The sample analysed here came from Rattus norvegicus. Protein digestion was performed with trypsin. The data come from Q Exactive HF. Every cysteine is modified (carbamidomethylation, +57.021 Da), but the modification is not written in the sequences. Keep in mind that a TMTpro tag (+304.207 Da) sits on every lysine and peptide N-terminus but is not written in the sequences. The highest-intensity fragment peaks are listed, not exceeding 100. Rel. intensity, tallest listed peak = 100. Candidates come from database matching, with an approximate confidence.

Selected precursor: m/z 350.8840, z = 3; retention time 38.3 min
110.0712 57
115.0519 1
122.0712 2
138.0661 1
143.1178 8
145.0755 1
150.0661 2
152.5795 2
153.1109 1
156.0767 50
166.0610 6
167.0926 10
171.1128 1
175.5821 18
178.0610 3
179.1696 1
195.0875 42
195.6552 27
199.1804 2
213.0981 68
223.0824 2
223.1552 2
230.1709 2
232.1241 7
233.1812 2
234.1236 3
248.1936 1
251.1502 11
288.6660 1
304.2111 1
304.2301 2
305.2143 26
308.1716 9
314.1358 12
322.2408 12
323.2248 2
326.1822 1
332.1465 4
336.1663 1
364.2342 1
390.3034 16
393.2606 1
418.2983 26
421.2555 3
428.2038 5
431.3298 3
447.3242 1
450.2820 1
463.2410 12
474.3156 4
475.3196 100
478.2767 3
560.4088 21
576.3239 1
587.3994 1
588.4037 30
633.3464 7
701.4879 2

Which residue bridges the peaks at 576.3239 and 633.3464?
A gap of 57.0225 fits glycine (G), residue mass 57.0215.

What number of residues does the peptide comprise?
The peptide is 7 residues long.

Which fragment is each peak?
ion	m/z
y_1 +H	156.0767
y_2 +G	213.0981
y_3++ +H	175.5821
y_4 +I	463.2410
y_4++	232.1241
y_5 +L	576.3239
y_5++	288.6660
y_6 +G	633.3464
b_1 +I	418.2983
b_2 +G	475.3196
b_3 +L	588.4037
b_4 +I	701.4879
y_1-H2O	138.0661
y_2-H2O	195.0875
y_3-H2O	332.1465
a_1	390.3034
a_2	447.3242
a_3	560.4088
int GL-CO	143.1178
int GL	171.1128
int IH-CO	223.1552
int IH	251.1502
int IHG	308.1716
int LIH	364.2342
int GLIH	421.2555
immonium H	110.0712
cleaved tag	305.2143

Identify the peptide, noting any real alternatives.
IGLIHGH (0.99)

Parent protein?
Vacuolar protein sorting-associated protein 29 (Vps29, B2RZ78), residues 82 to 88.

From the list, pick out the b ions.
b1, b2, b3 and b4.